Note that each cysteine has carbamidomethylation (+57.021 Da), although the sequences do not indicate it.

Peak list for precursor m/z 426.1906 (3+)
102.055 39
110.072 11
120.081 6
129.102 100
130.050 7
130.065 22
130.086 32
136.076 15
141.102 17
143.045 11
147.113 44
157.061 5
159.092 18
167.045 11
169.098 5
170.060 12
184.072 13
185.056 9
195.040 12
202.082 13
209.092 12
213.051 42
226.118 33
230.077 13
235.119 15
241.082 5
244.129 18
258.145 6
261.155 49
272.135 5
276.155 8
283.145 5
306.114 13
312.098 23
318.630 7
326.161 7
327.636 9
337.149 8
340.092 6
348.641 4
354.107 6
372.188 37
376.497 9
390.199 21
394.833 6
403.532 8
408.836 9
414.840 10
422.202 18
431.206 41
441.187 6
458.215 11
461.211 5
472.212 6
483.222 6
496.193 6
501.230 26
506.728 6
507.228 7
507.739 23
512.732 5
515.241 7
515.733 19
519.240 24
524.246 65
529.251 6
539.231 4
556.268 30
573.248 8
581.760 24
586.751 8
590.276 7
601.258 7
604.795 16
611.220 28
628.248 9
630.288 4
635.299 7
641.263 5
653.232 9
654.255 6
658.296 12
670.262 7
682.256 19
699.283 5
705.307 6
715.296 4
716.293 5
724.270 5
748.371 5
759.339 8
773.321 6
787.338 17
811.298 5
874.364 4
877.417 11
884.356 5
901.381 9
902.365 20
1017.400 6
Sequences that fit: {"NDWRDAEENK": 0.99}
PTMs: none
Calculated mass: 1275.5480 Da
Mass error: +1.5 ppm
Intensity explained: 49%
Bond coverage: 9 of 9
Protein: Caldesmon (CALD1, Q05682)
Protein's organism: Homo sapiens
Observed mass: 1275.550 Da
Order taken from the database: none
Ions assigned: imm E = 102.055 | y1-H2O = 129.102 | y1-NH3 = 130.086 | y1 = 147.113 | imm W = 159.092 | a2 = 202.082 | b2-NH3 = 213.051 | b2 = 230.077 | y2-NH3 = 244.129 | y2 = 261.155 | y3-H2O = 372.188 | y3 = 390.199 | y7-H2O 2+ = 422.202 | y7 2+ = 431.206 | int(DWR) = 458.215 | int(RDAE) = 472.212 | y4-H2O = 501.230 | y8-H2O 2+ = 515.241 | y8-NH3 2+ = 515.733 | y4 = 519.240 | y8 2+ = 524.246 | int(WRDA) = 529.251 | y5-NH3 = 573.248 | y9 2+ = 581.760 | y5 = 590.276 | b5-NH3 = 670.262 | y6 = 705.307

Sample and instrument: The sample is from Homo sapiens. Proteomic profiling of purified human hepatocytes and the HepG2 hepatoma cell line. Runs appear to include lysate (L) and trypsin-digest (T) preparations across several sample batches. Conditions of this sample: method: Q Exactive, LC-MS/MS. Protein cleavage by trypsin. Fragmentation used: HCD.